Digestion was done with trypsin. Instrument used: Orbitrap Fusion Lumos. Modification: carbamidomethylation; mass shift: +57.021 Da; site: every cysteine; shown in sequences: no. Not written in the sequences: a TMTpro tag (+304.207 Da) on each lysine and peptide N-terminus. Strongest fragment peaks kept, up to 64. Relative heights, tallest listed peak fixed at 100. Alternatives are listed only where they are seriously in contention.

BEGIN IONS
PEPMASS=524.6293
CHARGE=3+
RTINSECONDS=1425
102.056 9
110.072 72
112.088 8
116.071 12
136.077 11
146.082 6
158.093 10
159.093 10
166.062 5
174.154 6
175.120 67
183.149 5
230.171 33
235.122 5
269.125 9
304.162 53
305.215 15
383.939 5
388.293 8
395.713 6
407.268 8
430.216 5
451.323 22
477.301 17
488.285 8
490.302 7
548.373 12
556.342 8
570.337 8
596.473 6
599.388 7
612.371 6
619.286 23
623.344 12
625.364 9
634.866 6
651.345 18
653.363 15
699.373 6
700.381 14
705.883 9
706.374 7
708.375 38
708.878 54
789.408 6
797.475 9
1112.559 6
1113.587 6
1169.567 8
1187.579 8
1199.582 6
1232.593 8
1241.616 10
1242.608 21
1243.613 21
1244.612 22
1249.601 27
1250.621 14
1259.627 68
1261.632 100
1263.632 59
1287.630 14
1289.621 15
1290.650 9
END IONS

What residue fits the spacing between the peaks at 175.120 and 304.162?
Gap of 129.042 observed, consistent with residue mass 129.043 for glutamate (E).

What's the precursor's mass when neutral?
1570.866 Da, calculated as (m/z − 1.00728) × 3.

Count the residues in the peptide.
Peptide length = 7 residues.

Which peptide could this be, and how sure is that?
SKEWEER
Estimated confidence: 0.90

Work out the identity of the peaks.
102.056 is Imm-E, 112.088 is Imm-R-NH3, 158.093 is y1-NH3, 159.093 is Imm-W, 175.120 is y1, 304.162 is y2, 305.215 is cleaved tag, 477.301 is b3(2+), 570.337 is b4(2+), 619.286 is y4, 634.866 is b5(2+), 699.373 is b6(2+)

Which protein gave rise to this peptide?
Coiled-coil domain-containing protein 9 (Ccdc9, Q8VC31), residues 151 to 157.

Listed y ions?
y1, y2 and y4.

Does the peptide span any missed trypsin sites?
1, after K2.